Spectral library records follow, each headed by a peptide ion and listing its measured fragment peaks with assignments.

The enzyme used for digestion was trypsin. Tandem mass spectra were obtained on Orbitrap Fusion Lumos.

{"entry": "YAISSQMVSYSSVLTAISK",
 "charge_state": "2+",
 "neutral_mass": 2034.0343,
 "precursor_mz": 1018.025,
 "MZ": [101.071, 129.102, 136.075, 147.113, 157.133, 171.009, 173.128, 184.612, 185.128, 187.072, 198.087, 201.124, 207.113, 216.097, 216.135, 234.145, 235.107, 268.167, 270.143, 272.161, 279.767, 285.118, 303.130, 303.170, 320.124, 329.129, 338.133, 347.139, 347.229, 348.193, 391.162, 409.174, 417.214, 418.265, 425.167, 434.169, 435.223, 437.407, 454.267, 488.212, 506.226, 519.312, 520.228, 524.241, 532.270, 533.236, 534.243, 539.285, 541.302, 632.401, 720.351, 731.467, 781.355, 791.393, 818.508, 905.532, 1068.596, 1114.614, 1115.597, 1155.623, 1157.653, 1254.681, 1385.726, 1600.831],
 "int": [145, 130, 458, 92, 93, 57, 77, 62, 72, 68, 64, 248, 614, 167, 98, 515, 971, 125, 90, 127, 68, 105, 234, 114, 193, 63, 90, 68, 197, 245, 102, 84, 88, 415, 111, 174, 117, 77, 115, 150, 253, 570, 77, 99, 73, 99, 108, 85, 117, 458, 129, 134, 110, 140, 162, 499, 277, 160, 251, 1000, 76, 416, 304, 94],
 "ann": ["imm Q", "y1-H2O+", "imm Y", "y1+", "AI-CO internal", "", "IS-CO internal", "", "AI internal", "", "SQ-H2O internal", "IS internal", "a2+", "SQ internal", "y2-H2O+", "y2+", "b2+", "", "", "AIS internal", "", "SSQ-H2O internal", "SSQ internal", "", "SYS-H2O internal", "SQM-H2O internal", "SYS internal", "SQM internal", "y3+", "b3+", "", "", "b4-H2O+", "y4+", "SYSS internal", "SSQM internal", "b4+", "", "", "", "", "y5+", "", "", "", "", "", "", "", "y6+", "", "y7+", "b7+", "", "y8+", "y9+", "y10+", "", "", "y11+", "", "y12+", "y13+", "y15+"]}
P(correct): 99%

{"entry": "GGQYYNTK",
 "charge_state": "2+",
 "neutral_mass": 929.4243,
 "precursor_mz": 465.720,
 "MZ": [101.064, 101.071, 110.071, 115.050, 120.081, 129.066, 129.102, 130.086, 132.077, 136.075, 136.087, 147.113, 169.061, 171.149, 175.119, 186.087, 188.102, 198.087, 209.103, 215.114, 216.098, 221.128, 230.149, 233.092, 234.146, 243.108, 247.107, 248.114, 248.160, 264.134, 272.169, 278.113, 299.140, 304.130, 317.182, 327.130, 327.171, 344.192, 345.176, 361.149, 362.203, 369.223, 379.163, 400.686, 428.696, 438.166, 441.176, 449.252, 457.755, 507.186, 507.261, 508.248, 524.213, 525.266, 542.227, 653.277, 670.312, 688.329, 731.355, 781.365, 798.377, 799.360, 816.392, 839.350],
 "int": [38, 635, 103, 607, 39, 70, 328, 123, 279, 589, 45, 304, 76, 47, 58, 146, 53, 57, 43, 95, 96, 130, 116, 43, 40, 251, 314, 40, 503, 51, 45, 153, 198, 66, 42, 170, 37, 117, 231, 92, 620, 48, 84, 43, 37, 41, 87, 66, 42, 42, 46, 107, 48, 917, 86, 60, 162, 1000, 78, 46, 431, 375, 38, 138],
 "ann": ["", "imm Q", "", "b2+", "", "", "y1-H2O+", "y1-NH3+", "", "imm Y", "", "y1+", "", "", "", "GQ internal", "NT-CO internal", "NT-H2O internal", "", "a3+", "NT internal", "", "y2-H2O+", "", "", "b3+", "", "", "y2+", "", "", "YN internal", "", "", "", "", "", "y3-H2O+", "y3-NH3+", "YNT-H2O internal", "y3+", "", "YNT internal", "", "y7-NH3++", "", "YYN internal", "", "", "", "y4-H2O+", "", "", "y4+", "YYNT internal", "", "y5-H2O+", "y5+", "", "", "y6-H2O+", "y6-NH3+", "y6+", ""]}
P(correct): 99%

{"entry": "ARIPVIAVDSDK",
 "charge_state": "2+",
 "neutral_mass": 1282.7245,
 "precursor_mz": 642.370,
 "MZ": [110.071, 129.102, 130.086, 147.113, 197.129, 211.119, 226.118, 228.145, 244.128, 262.139, 286.140, 313.234, 331.162, 341.230, 349.171, 381.249, 446.185, 464.198, 509.356, 537.351, 550.299, 563.264, 622.439, 634.302, 650.435, 693.477, 721.470, 747.387, 792.545, 820.540, 863.582, 935.564, 942.500, 943.503, 944.519, 994.607, 1022.592, 1039.629, 1056.589, 1137.623, 1155.636, 1265.721, 1283.729],
 "int": [15, 72, 53, 96, 11, 54, 16, 42, 15, 64, 13, 12, 10, 15, 130, 14, 15, 96, 21, 54, 21, 31, 45, 55, 106, 23, 149, 22, 65, 71, 17, 232, 10, 64, 22, 11, 35, 12, 23, 144, 23, 57, 1000],
 "ann": ["", "y1-H2O+", "y1-NH3+", "y1+", "PV internal", "b2-NH3+", "", "b2+", "y2-H2O+", "y2+", "AVD internal", "a3+", "y3-H2O+", "b3+", "y3+", "PVIA internal", "y4-H2O+", "y4+", "a5+", "b5+", "", "y5+", "a6+", "y6+", "b6+", "a7+", "b7+", "y7+", "a8+", "b8+", "", "b9+", "", "y9+", "", "a10+", "b10+", "", "y10+", "b11+", "", "", "precursor+"]}
P(correct): 99%

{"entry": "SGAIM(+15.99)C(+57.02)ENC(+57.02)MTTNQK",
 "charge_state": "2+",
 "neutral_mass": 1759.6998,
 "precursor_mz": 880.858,
 "MZ": [110.184, 116.794, 120.756, 130.086, 132.076, 133.043, 145.061, 147.113, 165.069, 171.076, 180.101, 216.097, 257.161, 258.145, 261.126, 275.171, 301.187, 308.073, 329.181, 363.133, 372.188, 389.213, 412.217, 445.822, 490.261, 591.311, 700.499, 722.351, 996.426, 1004.309, 1125.458, 1285.490, 1300.096, 1368.534, 1432.503, 1433.560],
 "int": [74, 75, 67, 118, 90, 103, 378, 155, 166, 227, 130, 1000, 120, 262, 144, 159, 260, 187, 291, 217, 172, 359, 155, 121, 444, 414, 114, 191, 227, 135, 196, 490, 123, 238, 177, 119],
 "ann": ["", "", "", "y1-NH3+", "", "imm C(cam)", "b2+", "y1+", "", "", "", "b3+", "y2-H2O+", "y2-NH3+", "IM(+15.99) internal", "y2+", "a4+", "M(+15.99)C(+57.02) internal", "b4+", "", "y3-NH3+", "y3+", "b5-CH4SO+", "", "y4+", "y5+", "", "y6+", "y8+", "", "y9+", "y10+", "", "y11-CH4SO+", "", ""]}
P(correct): 99%